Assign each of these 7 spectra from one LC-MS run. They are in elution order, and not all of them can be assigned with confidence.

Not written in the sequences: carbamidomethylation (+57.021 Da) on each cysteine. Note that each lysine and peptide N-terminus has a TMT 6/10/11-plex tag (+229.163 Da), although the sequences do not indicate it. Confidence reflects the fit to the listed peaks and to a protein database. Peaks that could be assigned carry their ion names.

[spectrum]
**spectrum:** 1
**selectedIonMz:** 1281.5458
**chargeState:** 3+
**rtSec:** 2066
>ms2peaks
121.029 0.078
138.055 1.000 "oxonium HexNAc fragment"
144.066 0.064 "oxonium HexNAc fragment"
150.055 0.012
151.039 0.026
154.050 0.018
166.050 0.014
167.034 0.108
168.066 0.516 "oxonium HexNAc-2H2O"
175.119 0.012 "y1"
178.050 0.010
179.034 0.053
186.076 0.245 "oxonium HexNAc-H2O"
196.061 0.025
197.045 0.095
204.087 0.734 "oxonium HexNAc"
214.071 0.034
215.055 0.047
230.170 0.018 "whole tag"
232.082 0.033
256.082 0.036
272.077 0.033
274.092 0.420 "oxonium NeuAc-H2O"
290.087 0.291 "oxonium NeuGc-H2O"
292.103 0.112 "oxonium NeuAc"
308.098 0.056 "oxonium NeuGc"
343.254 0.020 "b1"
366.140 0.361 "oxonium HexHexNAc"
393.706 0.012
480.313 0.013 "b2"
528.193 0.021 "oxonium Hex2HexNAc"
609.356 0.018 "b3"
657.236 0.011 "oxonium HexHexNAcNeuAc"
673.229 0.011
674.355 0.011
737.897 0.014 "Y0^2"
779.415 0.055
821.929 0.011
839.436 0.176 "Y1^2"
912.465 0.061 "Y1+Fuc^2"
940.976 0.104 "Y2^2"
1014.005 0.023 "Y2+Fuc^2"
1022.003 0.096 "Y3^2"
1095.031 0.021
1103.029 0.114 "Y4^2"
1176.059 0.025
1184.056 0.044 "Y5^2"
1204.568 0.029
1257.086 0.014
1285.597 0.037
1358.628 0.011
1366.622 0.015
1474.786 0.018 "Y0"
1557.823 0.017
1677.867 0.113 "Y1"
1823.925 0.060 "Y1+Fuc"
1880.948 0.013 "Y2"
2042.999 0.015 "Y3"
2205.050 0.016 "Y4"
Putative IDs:
#1 LHEISN[Glycan:HexNAc4Hex5Fuc1NeuAc1NeuGc1]ETFR via the M+1 peak (probable)
Modifications: an N-glycan of composition HexNAc4Hex5Fuc1NeuAc1NeuGc1 on N6; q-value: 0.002; Protein: Vasorin (Vasn, Q9CZT5); Measured neutral mass: 3841.616 Da (M+1 peak)

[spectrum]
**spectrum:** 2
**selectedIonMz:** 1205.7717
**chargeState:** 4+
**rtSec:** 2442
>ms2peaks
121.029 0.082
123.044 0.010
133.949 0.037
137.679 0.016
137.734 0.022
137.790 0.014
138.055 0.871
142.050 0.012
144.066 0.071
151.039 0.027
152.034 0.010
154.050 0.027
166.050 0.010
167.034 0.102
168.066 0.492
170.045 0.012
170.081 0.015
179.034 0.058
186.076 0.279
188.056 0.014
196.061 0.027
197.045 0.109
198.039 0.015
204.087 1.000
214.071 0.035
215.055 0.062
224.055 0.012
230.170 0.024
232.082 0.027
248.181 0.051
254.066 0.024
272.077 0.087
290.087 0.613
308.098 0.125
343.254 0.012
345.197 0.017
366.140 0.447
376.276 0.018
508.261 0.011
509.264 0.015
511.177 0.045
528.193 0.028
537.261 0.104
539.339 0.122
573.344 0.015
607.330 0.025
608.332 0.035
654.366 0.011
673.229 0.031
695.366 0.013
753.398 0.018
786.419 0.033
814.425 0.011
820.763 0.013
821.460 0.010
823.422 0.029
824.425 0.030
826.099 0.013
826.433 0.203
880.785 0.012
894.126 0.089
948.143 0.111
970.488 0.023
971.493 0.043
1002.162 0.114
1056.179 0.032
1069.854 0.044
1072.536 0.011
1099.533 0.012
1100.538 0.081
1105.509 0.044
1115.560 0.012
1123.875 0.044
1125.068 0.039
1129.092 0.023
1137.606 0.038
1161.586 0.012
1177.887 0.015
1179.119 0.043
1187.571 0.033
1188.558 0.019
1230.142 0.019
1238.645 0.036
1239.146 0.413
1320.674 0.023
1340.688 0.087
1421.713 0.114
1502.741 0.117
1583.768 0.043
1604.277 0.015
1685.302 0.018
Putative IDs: no reliable match
Measured neutral mass: 4819.058 Da

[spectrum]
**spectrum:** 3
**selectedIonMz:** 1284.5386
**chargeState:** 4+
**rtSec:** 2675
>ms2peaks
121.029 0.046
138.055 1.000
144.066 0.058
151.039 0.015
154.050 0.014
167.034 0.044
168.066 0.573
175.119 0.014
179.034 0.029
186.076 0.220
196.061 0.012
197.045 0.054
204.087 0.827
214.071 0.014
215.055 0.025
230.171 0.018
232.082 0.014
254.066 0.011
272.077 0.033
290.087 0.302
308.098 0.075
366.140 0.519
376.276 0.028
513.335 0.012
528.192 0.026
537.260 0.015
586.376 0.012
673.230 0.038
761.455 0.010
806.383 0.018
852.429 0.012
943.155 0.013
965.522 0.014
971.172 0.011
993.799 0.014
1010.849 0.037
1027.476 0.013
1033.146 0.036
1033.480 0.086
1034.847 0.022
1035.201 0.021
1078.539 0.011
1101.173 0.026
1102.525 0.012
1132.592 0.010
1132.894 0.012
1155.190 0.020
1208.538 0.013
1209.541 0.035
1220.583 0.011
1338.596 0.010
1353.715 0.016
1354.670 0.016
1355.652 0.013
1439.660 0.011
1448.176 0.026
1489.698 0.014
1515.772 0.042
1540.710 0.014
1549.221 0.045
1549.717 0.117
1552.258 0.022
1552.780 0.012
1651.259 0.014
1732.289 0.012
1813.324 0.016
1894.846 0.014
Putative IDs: no confident match
Measured neutral mass: 5134.125 Da

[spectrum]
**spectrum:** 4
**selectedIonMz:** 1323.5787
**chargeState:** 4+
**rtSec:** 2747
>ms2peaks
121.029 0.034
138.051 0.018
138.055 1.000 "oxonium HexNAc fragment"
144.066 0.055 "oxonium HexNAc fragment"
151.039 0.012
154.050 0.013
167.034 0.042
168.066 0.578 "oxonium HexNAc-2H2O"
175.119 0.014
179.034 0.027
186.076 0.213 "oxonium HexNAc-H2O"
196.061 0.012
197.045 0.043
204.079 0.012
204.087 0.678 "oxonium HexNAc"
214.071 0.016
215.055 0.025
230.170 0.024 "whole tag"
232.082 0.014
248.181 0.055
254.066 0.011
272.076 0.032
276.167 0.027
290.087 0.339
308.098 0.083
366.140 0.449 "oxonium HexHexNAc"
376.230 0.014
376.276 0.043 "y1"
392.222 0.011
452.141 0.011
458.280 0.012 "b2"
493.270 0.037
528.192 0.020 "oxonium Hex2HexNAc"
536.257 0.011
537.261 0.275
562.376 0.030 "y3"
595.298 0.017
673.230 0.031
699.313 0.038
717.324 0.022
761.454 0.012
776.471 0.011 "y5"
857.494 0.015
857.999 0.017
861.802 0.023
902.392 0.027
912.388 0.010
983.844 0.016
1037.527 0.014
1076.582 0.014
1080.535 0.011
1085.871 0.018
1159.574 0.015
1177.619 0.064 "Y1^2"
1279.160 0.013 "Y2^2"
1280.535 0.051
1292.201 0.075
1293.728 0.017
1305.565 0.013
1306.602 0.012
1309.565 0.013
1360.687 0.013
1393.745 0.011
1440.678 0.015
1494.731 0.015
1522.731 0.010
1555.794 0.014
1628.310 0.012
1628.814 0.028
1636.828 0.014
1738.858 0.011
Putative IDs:
#1 EVHFFVNASDVDSVK, glycosylated (about 3139 Da of glycan, composition uncertain), taking the precursor as the M+1 isotope peak (probable)
Measured neutral mass: 5290.286 Da

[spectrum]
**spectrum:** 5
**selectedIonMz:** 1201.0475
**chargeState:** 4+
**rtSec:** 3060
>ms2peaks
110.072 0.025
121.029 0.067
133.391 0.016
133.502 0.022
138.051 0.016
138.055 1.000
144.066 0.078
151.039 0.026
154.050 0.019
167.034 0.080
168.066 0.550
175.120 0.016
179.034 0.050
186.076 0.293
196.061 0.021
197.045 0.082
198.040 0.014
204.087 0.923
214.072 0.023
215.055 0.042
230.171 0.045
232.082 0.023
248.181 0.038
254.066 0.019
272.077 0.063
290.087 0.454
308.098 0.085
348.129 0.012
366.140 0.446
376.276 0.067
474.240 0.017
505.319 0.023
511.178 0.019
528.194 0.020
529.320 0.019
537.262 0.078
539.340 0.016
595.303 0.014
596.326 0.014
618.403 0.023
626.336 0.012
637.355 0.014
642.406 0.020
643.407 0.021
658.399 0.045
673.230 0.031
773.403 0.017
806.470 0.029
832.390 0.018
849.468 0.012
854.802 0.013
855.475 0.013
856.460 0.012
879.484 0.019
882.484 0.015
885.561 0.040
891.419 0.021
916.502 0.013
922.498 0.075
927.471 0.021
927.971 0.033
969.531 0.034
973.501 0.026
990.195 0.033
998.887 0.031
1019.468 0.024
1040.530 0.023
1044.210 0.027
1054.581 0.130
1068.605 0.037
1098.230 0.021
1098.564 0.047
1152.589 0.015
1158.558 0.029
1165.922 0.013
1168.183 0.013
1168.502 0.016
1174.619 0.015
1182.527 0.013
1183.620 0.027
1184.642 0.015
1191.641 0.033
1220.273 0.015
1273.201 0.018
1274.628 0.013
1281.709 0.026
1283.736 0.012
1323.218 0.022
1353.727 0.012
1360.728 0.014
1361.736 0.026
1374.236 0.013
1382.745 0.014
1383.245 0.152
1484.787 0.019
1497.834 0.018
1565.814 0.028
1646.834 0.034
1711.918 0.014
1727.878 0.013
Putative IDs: no reliable match
Measured neutral mass: 4800.161 Da

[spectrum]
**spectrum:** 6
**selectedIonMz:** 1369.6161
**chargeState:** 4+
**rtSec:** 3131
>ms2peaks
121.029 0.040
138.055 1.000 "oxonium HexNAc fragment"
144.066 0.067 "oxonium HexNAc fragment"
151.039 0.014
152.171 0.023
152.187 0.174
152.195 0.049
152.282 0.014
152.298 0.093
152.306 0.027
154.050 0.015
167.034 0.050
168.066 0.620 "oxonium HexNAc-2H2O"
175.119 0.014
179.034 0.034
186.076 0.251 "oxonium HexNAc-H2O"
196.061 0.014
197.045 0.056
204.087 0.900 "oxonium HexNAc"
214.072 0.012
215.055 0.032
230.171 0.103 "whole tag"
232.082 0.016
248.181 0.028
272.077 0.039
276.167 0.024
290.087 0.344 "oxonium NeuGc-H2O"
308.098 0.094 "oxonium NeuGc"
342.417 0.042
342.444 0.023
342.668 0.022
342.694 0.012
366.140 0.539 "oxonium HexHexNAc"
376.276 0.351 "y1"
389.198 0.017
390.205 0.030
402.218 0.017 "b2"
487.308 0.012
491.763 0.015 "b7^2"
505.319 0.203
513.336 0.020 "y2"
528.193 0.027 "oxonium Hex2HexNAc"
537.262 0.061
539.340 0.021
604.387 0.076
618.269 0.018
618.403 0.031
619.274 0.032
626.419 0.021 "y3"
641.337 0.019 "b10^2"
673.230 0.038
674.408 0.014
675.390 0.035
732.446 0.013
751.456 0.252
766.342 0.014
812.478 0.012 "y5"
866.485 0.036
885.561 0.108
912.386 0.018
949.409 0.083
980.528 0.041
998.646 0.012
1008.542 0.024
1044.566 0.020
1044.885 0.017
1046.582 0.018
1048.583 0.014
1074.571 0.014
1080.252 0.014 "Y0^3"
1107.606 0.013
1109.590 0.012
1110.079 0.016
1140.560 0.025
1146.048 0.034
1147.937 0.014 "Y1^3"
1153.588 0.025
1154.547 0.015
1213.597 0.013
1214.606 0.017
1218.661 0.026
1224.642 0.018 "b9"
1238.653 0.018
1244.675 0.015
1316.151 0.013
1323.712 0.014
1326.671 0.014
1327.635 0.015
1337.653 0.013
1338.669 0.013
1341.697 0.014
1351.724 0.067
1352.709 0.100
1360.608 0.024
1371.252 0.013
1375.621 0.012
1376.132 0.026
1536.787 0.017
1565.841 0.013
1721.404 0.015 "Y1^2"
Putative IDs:
#1 GDTHTQILEGLQFN[Glycan:HexNAc4Hex5NeuGc2]LTQTAEADIHK (probable)
Modifications: an N-glycan of composition HexNAc4Hex5NeuGc2 on N14; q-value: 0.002; Protein: Serpina1 DOM-7 (Serpina1d, A0A2P9DUN6); Measured neutral mass: 5474.435 Da

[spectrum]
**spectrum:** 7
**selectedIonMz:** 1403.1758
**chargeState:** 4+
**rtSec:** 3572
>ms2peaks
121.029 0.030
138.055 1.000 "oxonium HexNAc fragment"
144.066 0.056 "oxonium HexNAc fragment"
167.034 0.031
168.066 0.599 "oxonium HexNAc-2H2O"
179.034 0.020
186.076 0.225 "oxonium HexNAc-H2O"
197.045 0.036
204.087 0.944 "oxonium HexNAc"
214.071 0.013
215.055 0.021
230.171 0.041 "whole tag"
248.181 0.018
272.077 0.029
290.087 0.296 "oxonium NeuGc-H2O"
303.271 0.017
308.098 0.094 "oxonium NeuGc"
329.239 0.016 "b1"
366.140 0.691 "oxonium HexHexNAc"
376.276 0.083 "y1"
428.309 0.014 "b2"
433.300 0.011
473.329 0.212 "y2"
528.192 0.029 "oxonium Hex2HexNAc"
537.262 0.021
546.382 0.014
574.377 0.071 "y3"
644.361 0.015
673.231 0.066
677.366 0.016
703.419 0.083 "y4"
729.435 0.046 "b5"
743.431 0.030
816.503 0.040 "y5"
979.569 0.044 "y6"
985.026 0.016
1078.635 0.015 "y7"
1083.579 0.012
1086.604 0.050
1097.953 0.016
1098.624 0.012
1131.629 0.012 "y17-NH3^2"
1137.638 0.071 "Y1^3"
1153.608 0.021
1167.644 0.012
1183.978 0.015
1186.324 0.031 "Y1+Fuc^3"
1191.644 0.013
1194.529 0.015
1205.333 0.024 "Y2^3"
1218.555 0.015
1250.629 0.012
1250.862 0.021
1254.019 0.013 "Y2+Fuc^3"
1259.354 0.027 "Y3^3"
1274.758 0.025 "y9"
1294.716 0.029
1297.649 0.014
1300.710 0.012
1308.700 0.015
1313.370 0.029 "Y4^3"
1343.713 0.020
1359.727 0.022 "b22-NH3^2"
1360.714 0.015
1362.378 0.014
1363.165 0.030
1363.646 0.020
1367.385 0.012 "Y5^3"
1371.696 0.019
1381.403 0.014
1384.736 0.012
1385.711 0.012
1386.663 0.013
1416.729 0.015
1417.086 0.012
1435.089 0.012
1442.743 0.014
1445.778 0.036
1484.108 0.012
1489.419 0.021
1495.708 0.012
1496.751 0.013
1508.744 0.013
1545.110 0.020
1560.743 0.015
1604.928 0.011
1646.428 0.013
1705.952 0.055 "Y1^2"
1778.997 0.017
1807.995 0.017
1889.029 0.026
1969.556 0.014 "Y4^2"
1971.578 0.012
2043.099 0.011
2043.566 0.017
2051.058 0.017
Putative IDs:
#1 VVSVDISFRPLN[Glycan:HexNAc4Hex7Fuc1NeuGc1]ETFPVVYIETPK via the M+2 peak (probable)
Modifications: an N-glycan of composition HexNAc4Hex7Fuc1NeuGc1 on N12; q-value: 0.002; Protein: Pregnancy zone protein (Pzp, Q61838); Measured neutral mass: 5608.674 Da (M+2 peak)

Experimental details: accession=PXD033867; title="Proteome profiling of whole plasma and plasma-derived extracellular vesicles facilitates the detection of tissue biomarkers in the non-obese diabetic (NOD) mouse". Sample source (organism): Mus musculus. Plasma from pre-diabetic NOD mice (a type 1 diabetes model) was profiled as whole depleted plasma and as plasma-derived extracellular vesicle fractions. The aim was to test whether parallel analysis increases proteome depth and helps find tissue-enriched proteins. Plasma depleted of albumin, transferrin and IgG, TMT 10-plex labelled, peptides fractionated by HiRIEF (IPG 3-10), then LC-MS/MS on Q Exactive HF. Recorded for this sample: strain: NOD; fraction: HiRIEF fraction 01. Enzymatic digestion was performed using trypsin. Instrument: Q Exactive HF (fragmentation by HCD).